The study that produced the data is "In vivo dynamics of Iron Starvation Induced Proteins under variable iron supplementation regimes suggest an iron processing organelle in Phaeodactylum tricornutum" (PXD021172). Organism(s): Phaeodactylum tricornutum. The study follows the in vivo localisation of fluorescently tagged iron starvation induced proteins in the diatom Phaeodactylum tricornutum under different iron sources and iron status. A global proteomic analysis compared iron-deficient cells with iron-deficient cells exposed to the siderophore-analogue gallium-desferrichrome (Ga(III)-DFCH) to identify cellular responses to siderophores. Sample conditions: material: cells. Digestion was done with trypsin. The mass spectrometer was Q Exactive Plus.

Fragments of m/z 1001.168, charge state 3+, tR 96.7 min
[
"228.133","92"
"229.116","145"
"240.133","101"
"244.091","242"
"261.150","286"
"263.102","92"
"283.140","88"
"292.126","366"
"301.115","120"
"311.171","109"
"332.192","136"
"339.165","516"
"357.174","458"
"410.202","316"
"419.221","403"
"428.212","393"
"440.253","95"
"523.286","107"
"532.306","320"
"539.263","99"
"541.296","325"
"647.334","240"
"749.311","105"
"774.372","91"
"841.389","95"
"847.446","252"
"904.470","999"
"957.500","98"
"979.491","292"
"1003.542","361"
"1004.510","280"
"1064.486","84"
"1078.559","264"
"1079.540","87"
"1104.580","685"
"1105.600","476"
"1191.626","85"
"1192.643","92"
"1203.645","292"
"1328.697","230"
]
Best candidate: EVQALANDYLQDFYQVTVGSLDLSANK (99%)
Formula: C133H205N33O46
Theoretical neutral mass: 3000.4716 Da
Share of listed intensity explained: 73%
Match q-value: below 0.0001
Source protein: Helicase C-terminal domain-containing protein (PTTT1_LOCUS5046, A0A8J9X348)
Location: 26-52
Organism: Phaeodactylum tricornutum
Peak identities: 904.470 [y9] | 1104.580 [y11] | 339.165 [b3-H2O] | 357.174 [b3] | 419.221 [y4] | 428.212 [b4] | 292.126 [int YQ] | 1003.542 [y10] | 541.296 [b5] | 532.306 [y5] | 410.202 [b4-H2O] | 1203.645 [y12] | 261.150 [y2] | 847.446 [y8] | 244.091 [int QD] | 647.334 [y6] | 229.116 [b2] | 332.192 [y3] | 301.115 [int AND] | 523.286 [b5-H2O] | 841.389 [b8] | 263.102 [int DF] | 228.133 [int VQ]